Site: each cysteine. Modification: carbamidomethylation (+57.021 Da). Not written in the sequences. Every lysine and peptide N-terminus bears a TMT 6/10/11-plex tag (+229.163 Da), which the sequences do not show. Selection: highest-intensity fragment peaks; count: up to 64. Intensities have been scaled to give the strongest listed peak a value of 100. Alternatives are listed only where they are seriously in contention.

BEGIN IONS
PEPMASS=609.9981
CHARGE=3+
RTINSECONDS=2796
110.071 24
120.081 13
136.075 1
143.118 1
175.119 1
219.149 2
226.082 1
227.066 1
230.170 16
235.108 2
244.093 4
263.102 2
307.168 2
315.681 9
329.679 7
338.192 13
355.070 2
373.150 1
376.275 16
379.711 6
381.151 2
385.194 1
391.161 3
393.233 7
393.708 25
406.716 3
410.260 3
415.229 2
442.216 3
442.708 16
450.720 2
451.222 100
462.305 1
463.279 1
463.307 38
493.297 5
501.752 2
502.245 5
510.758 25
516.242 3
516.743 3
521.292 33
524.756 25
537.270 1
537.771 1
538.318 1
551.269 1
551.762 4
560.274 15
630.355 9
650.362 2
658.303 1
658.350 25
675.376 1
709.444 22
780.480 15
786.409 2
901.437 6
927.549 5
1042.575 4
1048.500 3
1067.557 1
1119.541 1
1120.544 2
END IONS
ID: YQHQDFAVFSK
How sure: near certain, 99%
Mods: only the fixed ones; Mass error: +0.2 ppm; Share of listed intensity explained: 83%; Taxon: Mus musculus; Order not fixed by the main ion series: V8-F9
Marked peaks:
  451.22 b5²⁺
  463.31 y2
  521.29 b2
  393.71 b4²⁺
  658.35 b3
  524.76 b6²⁺
  110.07 imm(H)
  709.44 y4
  442.71 b5-NH3²⁺
  230.17 whole tag
  376.28 y1
  560.27 b7²⁺
  780.48 y5
  120.08 imm(F)
  630.36 a3
  393.23 b1
  329.68 b3²⁺
  901.44 b5
  927.55 y6
  493.30 a2
  1042.58 y7
  244.09 internal QD
  551.76 b7-NH3²⁺
  442.22 b5-H2O²⁺
  516.74 b6-NH3²⁺ 13C
  516.24 b6-NH3²⁺
  1048.50 b6
  391.16 internal QDF
  381.15 internal HQD
  1120.54 b7 13C
  263.10 internal DF
  235.11 internal FS
  786.41 b4
  1119.54 b7
  385.19 b4-NH3²⁺
  551.27 b7-H2O²⁺
  136.08 imm(Y)

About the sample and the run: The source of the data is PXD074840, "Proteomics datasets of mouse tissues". Sample source (organism): Mus musculus. Sample conditions: strain: C57BL/6N; sex: male and female mixed in TMT set. Protein cleavage by trypsin. The instrument was Orbitrap Exploris 240, and the fragmentation method was HCD.